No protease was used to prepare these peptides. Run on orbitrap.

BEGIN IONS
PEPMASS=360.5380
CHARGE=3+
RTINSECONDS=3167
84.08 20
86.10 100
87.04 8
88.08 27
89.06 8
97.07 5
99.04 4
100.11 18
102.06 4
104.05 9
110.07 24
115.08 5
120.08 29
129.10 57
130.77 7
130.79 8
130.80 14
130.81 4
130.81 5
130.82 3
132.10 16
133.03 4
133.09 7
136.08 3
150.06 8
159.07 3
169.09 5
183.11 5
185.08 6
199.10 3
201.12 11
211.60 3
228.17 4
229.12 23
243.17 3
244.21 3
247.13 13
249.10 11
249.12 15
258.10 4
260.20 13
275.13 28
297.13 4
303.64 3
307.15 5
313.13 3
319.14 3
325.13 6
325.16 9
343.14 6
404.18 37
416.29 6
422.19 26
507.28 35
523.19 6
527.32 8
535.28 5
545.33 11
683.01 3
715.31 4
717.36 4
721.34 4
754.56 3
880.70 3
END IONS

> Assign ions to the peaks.
| m/z | ion |
|---|---|
| 132.10 | y1 +I |
| 260.20 | y2 +K |
| 416.29 | y4 +GV |
| 545.33 | y5 +E |
| 275.13 | b2 +HH |
| 422.19 | b3 +F |
| 211.60 | b3^2 |
| 535.28 | b4 +I |
| 721.34 | b6 +EG |
| 243.17 | y2-17 |
| 527.32 | y5-18 |
| 404.18 | b3-18 |
| 247.13 | a2 |
| 507.28 | a4 |
| 228.17 | VK internal |
| 84.08 | imm. K-17 |
| 86.10 | imm. L/I |
| 102.06 | imm. E |
| 110.07 | imm. H |
| 120.08 | imm. F |

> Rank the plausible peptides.
HHFIEGVKI
Match probability: 99%
Alternatives: none found

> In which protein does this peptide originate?
Interferon-induced protein with tetratricopeptide repeats 2 (IFIT2, P09913), residues 393 to 401.

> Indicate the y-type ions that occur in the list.
y1, y2, y4 and y5.